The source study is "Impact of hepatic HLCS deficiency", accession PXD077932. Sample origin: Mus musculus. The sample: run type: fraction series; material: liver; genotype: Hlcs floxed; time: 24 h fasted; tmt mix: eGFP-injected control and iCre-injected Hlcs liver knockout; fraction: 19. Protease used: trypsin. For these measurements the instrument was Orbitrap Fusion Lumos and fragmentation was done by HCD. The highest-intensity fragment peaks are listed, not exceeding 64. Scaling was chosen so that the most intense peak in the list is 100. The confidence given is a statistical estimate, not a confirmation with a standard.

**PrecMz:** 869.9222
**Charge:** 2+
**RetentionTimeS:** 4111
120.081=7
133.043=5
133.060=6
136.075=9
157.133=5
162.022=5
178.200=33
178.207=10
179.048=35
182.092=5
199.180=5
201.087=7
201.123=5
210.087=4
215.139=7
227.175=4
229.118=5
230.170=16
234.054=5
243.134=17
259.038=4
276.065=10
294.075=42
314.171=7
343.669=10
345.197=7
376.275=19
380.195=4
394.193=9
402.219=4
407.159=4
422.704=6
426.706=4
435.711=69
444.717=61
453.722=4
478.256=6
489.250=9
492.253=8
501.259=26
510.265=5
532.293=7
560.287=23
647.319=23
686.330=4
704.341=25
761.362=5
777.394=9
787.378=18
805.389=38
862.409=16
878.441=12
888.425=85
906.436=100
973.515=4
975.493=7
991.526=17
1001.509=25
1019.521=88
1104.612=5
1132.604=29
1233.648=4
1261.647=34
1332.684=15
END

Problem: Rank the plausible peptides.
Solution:
1. (+229.16)-DGSASGTTLLEALDC(+57.02) (0.99)

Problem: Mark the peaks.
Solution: 906.436 b8, 1019.521 b9, 888.425 b8-18, 294.075 y2, 805.389 b7, 179.048 y1, 1261.647 b11, 1132.604 b10, 1001.509 b9-18, 704.341 b6, 560.287 b4, 647.319 b5, 787.378 b7-18, 991.526 a9, 243.134 int(LE), 230.170 whole tag, 1332.684 b12, 878.441 a8, 276.065 y2-18, 777.394 a7, 489.250 b3, 532.293 a4, 215.139 int(TL), 345.197 b1, 201.087 int(EA), 314.171 int(LEA), 201.123 int(LD-28), 229.118 int(LD), 1104.612 a10, 133.043 imm(C(cam)), 199.180 int(LL-28), 407.159 y3, 227.175 int(LL), 686.330 b6-18, 402.219 b2, 1233.648 a11

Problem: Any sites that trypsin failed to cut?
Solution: Zero missed sites.

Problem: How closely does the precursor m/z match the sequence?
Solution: Calculated m/z: 869.9220; error: +0.3 ppm.

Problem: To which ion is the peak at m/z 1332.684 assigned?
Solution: m/z 1332.684, ion b12, the first 12 residues (DGSASGTTLLEA), charge 1+.